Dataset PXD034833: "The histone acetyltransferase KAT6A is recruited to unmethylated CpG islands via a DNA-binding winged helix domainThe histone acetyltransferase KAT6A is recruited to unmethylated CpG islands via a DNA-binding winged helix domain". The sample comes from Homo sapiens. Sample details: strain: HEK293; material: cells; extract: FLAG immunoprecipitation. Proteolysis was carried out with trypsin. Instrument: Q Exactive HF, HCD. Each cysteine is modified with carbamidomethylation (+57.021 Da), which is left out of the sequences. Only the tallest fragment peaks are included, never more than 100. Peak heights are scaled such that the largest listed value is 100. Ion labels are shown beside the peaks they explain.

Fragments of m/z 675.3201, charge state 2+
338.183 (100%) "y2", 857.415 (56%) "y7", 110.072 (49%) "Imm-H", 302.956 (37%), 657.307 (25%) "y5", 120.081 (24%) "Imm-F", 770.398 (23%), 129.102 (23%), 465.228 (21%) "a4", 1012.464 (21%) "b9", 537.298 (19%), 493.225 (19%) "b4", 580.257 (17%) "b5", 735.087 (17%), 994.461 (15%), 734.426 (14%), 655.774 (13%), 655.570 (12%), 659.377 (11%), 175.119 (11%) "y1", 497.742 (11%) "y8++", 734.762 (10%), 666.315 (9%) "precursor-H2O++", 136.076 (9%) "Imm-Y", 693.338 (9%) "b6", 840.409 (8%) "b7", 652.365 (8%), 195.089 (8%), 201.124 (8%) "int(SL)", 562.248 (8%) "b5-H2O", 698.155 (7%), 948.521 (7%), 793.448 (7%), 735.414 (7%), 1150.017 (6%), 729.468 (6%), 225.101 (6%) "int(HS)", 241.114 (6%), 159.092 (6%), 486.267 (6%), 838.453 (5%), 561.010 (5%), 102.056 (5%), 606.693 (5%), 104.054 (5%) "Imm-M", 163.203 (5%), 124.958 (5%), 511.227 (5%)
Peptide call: [-17.0265]-QLMHSLFGDYR
Conf.: 99%
Chemical formula: C61H88N16O17S; Mass error: +1.7 ppm; Share of listed intensity explained: 58%; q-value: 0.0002; Taxon: Homo sapiens; Neutral mass: 1348.626 Da; Order not fixed by the main ion series: Q1-M3, G8-D9